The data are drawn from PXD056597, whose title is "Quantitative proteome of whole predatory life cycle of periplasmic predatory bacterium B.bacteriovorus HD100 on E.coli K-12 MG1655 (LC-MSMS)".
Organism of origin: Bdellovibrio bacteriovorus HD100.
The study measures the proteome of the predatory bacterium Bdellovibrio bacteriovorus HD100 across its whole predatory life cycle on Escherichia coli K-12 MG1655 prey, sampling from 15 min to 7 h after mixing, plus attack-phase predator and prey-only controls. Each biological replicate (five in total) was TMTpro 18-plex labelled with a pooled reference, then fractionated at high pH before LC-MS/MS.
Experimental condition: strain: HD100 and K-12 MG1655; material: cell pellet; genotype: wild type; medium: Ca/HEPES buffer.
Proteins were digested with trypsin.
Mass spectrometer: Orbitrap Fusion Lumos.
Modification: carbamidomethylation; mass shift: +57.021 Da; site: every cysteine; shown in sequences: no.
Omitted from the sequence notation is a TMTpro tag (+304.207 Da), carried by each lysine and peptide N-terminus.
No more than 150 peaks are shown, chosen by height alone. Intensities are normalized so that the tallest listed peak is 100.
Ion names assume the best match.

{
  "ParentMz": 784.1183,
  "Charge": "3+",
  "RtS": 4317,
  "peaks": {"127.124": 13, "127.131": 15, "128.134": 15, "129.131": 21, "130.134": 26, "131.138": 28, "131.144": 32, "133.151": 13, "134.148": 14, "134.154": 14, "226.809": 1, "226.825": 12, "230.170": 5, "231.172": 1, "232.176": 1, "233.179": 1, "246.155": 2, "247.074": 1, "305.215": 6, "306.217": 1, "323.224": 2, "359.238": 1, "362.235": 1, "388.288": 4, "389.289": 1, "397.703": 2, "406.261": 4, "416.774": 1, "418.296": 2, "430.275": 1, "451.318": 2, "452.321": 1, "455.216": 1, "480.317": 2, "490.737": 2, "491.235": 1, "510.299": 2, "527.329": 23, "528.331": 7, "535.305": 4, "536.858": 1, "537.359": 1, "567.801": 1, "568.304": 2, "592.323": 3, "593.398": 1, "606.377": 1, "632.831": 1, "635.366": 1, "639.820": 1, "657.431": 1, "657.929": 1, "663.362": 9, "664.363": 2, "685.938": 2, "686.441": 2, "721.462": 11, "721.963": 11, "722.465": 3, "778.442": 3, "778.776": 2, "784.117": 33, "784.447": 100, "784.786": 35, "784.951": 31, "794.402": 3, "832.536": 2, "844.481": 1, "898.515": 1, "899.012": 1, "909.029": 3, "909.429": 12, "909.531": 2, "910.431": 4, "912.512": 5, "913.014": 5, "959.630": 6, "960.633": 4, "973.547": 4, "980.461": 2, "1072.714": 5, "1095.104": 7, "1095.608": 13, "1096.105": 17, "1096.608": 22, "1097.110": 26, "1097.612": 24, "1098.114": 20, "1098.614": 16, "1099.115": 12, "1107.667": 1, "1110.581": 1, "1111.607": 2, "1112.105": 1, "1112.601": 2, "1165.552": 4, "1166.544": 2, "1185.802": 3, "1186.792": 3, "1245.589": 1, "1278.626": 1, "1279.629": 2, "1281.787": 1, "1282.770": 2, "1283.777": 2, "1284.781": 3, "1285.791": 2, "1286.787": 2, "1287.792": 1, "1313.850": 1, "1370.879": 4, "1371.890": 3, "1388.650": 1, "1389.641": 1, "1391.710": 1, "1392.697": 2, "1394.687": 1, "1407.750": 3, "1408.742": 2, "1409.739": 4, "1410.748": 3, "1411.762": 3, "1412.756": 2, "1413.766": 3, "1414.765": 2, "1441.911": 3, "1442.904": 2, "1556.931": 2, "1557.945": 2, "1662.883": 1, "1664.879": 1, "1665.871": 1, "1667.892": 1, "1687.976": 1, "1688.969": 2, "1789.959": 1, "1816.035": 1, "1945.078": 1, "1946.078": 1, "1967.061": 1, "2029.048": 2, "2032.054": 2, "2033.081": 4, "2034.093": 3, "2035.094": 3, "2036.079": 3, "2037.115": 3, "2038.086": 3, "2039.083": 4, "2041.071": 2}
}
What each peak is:
mz,ion
127.124,reporter
127.131,reporter
128.134,reporter
129.131,reporter
130.134,reporter
131.138,reporter
131.144,reporter
133.151,reporter
134.148,reporter
134.154,reporter
246.155,y2
247.074,MD internal
305.215,tag ion
306.217,tag ion isotope
359.238,y3
406.261,b1
430.275,y4
480.317,y6^2+
510.299,y5-17
527.329,y5
528.331,y5 isotope
535.305,b2
536.858,y7^2+
537.359,y7^2+ isotope
592.323,b3
593.398,y8^2+
635.366,a4
657.431,y9^2+
657.929,y9^2+ isotope
663.362,b4
664.363,b4 isotope
685.938,y10^2+
686.441,y10^2+ isotope
721.462,y11^2+
721.963,y11^2+ isotope
722.465,y11^2+ 2nd isotope
778.442,precursor-17^3+
778.776,precursor-17^3+ isotope
784.117,precursor^3+
794.402,b5
844.481,y13^2+
909.429,b6
910.431,b6 isotope
912.512,b12^2+
913.014,b12^2+ isotope
959.630,y6
960.633,y6 isotope
980.461,b7
1072.714,y7
1165.552,b9
1185.802,y8
1278.626,b10
1279.629,b10 isotope
1313.850,y9
1370.879,y10
1371.890,y10 isotope
1391.710,b11
1441.911,y11
1442.904,y11 isotope
1556.931,y12
1557.945,y12 isotope
1687.976,y13
1688.969,y13 isotope
1816.035,y15
1945.078,y16
1946.078,y16 isotope
Match: TEGAMDAGQLLKPALAR
Probability: 99%
Close rivals: -
Modifications: only the fixed ones; Precursor mass error: -0.2 ppm; Explained intensity: 47%; Bonds covered: 15 of 16; Taxon: Bdellovibrio bacteriovorus; Measured neutral mass: 2349.333 Da; Residues whose order the peaks leave open: A16-R17